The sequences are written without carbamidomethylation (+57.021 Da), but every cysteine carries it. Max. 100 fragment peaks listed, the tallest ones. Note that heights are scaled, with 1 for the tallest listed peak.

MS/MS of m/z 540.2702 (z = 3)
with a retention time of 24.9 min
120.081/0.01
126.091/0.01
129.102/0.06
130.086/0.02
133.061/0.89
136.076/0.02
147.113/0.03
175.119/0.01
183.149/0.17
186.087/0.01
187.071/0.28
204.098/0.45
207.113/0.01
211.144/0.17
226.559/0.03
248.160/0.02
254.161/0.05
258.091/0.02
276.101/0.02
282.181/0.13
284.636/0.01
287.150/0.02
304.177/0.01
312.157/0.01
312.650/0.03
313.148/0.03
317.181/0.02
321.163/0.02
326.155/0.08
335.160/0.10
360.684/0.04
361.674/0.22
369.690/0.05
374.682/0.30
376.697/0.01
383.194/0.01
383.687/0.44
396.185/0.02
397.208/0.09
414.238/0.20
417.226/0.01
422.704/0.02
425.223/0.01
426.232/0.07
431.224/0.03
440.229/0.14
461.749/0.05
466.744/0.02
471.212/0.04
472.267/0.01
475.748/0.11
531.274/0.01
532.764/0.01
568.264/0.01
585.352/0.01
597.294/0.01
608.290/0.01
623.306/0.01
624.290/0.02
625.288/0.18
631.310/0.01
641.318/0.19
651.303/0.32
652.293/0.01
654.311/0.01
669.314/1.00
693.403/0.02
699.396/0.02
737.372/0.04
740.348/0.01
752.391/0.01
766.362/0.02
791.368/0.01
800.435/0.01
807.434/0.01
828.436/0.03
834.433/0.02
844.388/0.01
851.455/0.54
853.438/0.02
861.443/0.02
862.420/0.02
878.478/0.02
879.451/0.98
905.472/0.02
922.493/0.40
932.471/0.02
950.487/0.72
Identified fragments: 147.11 = y1 | 248.16 = y2 | 654.31 = y5 | 791.37 = y6 | 396.19 = y6++ | 304.18 = b2 | 472.27 = b4 | 585.35 = b5 | 699.40 = b6 | 828.44 = b7 | 129.10 = y1-H2O | 130.09 = y1-NH3 | 287.15 = b2-NH3 | 120.08 = F immonium | 136.08 = Y immonium
Proposed sequence: FRPAINEHDYQTK (probable, 90%)
Modifications: none; Chemical formula: C72H107N21O22; Theoretical neutral mass: 1617.7900 Da; Precursor error: -0.7 ppm; Backbone bonds with an ion: 8 of 12

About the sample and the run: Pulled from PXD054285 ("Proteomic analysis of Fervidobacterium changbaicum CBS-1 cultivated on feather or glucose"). Taxon: Fervidobacterium changbaicum. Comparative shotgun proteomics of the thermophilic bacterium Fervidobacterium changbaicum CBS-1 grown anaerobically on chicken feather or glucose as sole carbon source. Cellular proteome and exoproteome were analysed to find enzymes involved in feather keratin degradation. The digesting enzyme was trypsin. The measurements were made on Orbitrap Exploris 480.